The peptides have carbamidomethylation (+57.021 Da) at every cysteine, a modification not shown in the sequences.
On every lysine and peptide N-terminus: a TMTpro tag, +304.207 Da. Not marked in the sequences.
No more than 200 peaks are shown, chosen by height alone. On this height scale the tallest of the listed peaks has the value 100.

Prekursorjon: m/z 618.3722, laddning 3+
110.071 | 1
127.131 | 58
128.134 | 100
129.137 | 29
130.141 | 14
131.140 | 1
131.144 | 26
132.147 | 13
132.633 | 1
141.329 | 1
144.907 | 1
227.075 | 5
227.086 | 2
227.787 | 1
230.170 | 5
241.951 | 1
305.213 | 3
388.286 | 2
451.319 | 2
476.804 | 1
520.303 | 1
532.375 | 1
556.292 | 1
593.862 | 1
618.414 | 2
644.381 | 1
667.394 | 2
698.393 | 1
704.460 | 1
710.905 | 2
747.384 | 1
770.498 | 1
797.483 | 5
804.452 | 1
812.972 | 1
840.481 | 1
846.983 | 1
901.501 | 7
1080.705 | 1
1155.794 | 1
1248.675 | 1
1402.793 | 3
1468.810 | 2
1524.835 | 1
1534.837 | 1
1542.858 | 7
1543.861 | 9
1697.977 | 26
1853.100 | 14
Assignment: GSAKPHTDK
Reliability: near certain
PTMs: only the fixed ones | Calculated mass: 1852.0988 Da | Intensity explained: 76% | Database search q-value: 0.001 | Order not fixed by the main ion series: G1-A3
Peak annotations: y1 +K at 451.319, y3 +TD at 667.394, y4 +H at 804.452, y5 +P at 901.501, b3 +GSA at 520.303, b4++ +K at 476.804, b6++ +PH at 593.862, b7++ +T at 644.381, b8 +D at 1402.793, parent at 1853.100, H immonium at 110.071, tag ion at 305.213, reporter ion at 127.131, reporter ion at 128.134, reporter ion at 129.137, reporter ion at 130.141, reporter ion at 131.140, reporter ion at 131.144, reporter ion at 132.147

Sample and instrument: Protease used: trypsin. Source instrument: Orbitrap Exploris 480. Processing: isotope clusters collapsed and converted to charge 1; other peaks left as measured.